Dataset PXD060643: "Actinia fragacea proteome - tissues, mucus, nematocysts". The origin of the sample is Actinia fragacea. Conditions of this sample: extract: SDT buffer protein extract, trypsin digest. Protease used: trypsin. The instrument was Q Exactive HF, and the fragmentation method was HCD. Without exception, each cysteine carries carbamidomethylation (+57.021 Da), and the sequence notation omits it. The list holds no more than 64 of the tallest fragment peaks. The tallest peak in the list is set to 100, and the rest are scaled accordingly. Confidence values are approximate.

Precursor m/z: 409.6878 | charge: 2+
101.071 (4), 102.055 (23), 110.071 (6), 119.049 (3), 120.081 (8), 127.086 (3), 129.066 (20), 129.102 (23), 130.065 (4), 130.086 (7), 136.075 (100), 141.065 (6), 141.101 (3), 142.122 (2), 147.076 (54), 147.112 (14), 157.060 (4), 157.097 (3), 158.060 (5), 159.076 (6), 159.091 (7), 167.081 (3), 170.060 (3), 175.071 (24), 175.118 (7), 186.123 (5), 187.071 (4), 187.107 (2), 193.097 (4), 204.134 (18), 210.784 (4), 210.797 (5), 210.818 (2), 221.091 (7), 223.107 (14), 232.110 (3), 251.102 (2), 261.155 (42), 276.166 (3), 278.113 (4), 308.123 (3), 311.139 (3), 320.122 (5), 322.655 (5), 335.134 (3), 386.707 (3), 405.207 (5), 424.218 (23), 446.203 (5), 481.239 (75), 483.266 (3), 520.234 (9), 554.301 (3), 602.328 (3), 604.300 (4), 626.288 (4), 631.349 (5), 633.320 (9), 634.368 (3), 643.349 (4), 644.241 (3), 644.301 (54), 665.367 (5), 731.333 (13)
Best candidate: SSYGYGGK
Est. probability: 0.99
Mods: none
Monoisotopic mass: 817.3606 Da
Intensity explained: 71%
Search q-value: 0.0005
Protein: Src substrate cortactin-like (LOC116293864, A0A6P8HNF6)
Order not fixed by the main ion series: none
Assigned peaks:
101.071 4 unknown
102.055 23 unknown
110.071 6 unknown
119.049 3 unknown
120.081 8 unknown
127.086 3 unknown
129.066 20 unknown
129.102 23 y(1)-18
130.065 4 unknown
130.086 7 y(1)-17
136.075 100 imm. Y
141.065 6 unknown
141.101 3 unknown
142.122 2 unknown
147.076 54 a(2)
147.112 14 y(1)
157.060 4 b(2)-18
157.097 3 unknown
158.060 5 unknown
159.076 6 unknown
159.091 7 unknown
167.081 3 unknown
170.060 3 unknown
175.071 24 b(2)
175.118 7 unknown
186.123 5 y(2)-18
187.071 4 unknown
187.107 2 y(2)-17
193.097 4 YG-28 internal
204.134 18 y(2)
210.784 4 unknown
210.797 5 unknown
210.818 2 unknown
221.091 7 YG internal
223.107 14 SY-28 internal
232.110 3 unknown
251.102 2 SY internal
261.155 42 y(3)
276.166 3 unknown
278.113 4 GYG internal
308.123 3 SYG internal
311.139 3 unknown
320.122 5 b(3)-18
322.655 5 y(6)^2+
335.134 3 GYGG internal
386.707 3 unknown
405.207 5 unknown
424.218 23 y(4)
446.203 5 unknown
481.239 75 y(5)
483.266 3 unknown
520.234 9 unknown
554.301 3 unknown
602.328 3 unknown
604.300 4 unknown
626.288 4 unknown
631.349 5 unknown
633.320 9 unknown
634.368 3 unknown
643.349 4 unknown
644.241 3 unknown
644.301 54 y(6)
665.367 5 unknown
731.333 13 y(7)